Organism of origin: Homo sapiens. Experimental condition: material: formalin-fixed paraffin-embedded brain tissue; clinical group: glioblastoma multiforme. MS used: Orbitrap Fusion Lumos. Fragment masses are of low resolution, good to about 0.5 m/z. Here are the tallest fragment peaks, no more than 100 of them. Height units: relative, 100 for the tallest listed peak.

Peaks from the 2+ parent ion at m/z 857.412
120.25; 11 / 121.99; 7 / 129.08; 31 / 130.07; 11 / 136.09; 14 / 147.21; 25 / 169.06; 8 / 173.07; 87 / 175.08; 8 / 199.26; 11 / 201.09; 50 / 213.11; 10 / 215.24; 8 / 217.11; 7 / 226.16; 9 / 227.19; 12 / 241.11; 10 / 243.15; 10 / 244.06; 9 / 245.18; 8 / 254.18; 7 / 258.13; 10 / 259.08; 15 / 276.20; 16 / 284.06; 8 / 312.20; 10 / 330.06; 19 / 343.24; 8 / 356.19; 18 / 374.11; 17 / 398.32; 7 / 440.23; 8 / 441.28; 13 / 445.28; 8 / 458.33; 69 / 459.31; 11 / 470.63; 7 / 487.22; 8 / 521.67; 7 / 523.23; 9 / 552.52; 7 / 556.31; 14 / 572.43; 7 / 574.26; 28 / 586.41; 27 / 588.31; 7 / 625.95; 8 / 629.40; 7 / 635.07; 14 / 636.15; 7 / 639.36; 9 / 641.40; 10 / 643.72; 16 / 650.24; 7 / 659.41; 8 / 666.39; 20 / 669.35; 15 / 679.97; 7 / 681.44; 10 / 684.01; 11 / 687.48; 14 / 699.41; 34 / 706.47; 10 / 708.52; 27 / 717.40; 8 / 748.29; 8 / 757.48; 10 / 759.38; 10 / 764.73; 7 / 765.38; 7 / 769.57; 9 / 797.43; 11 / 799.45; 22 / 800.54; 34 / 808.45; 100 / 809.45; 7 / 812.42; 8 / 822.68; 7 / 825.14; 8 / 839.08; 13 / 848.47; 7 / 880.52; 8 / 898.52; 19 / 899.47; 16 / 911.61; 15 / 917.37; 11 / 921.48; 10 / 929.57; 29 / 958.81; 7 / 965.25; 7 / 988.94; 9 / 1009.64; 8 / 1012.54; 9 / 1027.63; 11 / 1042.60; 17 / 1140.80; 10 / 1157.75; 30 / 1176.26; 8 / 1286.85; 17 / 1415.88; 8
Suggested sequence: SLEEDLETLKS[Phospho]LEK
Reliability: confident
Modified residues: phosphorylation on S11; Share of listed intensity explained: 54%; Backbone bonds with an ion: 9 of 13; Taxon: Homo sapiens; Measured neutral mass: 1712.809 Da
Explained peaks: 147.21 [y1 +K] | 276.20 [y2 +E] | 556.31 [y4 +S[Phospho]L] | 797.43 [y6 +LK] | 898.52 [y7 +T] | 1027.63 [y8 +E] | 757.48 [y12^2] | 201.09 [b2 +SL] | 330.06 [b3 +E] | 574.26 [b5 +ED] | 687.48 [b6 +L] | 917.37 [b8 +ET] | 129.08 [y1-H2O] | 258.13 [y2-H2O] | 458.33 [y4-H3PO4] | 586.41 [y5-H3PO4] | 666.39 [y5-H2O] | 699.41 [y6-H3PO4] | 800.54 [y7-H3PO4] | 880.52 [y7-H2O] | 929.57 [y8-H3PO4] | 1042.60 [y9-H3PO4] | 1157.75 [y10-H3PO4] | 708.52 [y12-H3PO4^2] | 312.20 [b3-H2O] | 669.35 [b6-H2O] | 1012.54 [b9-H2O] | 173.07 [a2] | 659.41 [a6] | 808.45 [precursor-H3PO4^2] | 848.47 [precursor-H2O^2]